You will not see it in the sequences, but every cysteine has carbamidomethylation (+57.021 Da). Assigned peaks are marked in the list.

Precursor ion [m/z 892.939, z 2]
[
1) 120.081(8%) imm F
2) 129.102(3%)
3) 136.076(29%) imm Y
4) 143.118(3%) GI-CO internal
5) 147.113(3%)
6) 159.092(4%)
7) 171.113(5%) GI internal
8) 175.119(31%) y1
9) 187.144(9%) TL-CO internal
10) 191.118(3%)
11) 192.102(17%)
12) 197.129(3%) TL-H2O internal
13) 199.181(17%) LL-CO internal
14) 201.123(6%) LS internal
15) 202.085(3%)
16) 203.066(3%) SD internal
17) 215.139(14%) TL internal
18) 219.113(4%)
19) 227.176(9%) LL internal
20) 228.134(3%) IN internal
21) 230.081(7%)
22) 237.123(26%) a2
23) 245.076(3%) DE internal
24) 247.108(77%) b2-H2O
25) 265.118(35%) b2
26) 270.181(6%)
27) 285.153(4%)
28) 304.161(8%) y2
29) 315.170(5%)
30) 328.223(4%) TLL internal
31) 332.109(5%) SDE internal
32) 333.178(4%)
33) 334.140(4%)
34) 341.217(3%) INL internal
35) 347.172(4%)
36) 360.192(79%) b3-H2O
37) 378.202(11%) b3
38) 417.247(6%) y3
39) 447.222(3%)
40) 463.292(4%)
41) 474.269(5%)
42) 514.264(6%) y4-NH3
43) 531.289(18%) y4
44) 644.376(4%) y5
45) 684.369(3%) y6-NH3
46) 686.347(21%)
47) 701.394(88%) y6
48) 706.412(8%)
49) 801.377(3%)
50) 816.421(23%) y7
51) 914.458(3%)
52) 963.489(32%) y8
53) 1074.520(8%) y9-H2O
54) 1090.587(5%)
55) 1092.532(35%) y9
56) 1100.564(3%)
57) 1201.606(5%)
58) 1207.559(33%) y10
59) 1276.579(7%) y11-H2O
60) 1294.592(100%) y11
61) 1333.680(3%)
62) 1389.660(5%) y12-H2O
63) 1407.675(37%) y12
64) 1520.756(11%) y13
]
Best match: YTLLSDEFDGINLER
Posterior probability: 0.99
Could also be: n/a
Elemental formula: C79H121N19O28
Share of listed intensity explained: 86%
Bonds covered: 13 of 14
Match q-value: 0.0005
Neutral mass: 1783.863 Da
Residues the ladder does not order: Y1-T2

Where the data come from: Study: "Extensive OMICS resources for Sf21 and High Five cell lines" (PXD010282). The study's record names Spodoptera frugiperda and Trichoplusia ni. Sample details: strain: Sf21; material: cells; extract: tryptic peptides, high pH reversed-phase prefractionated; method: MaxQuant Andromeda peak list, HCD FTMS. Proteins were digested with trypsin. Fragment peaks have been charge-reduced to 1+ wherever their charge could be determined.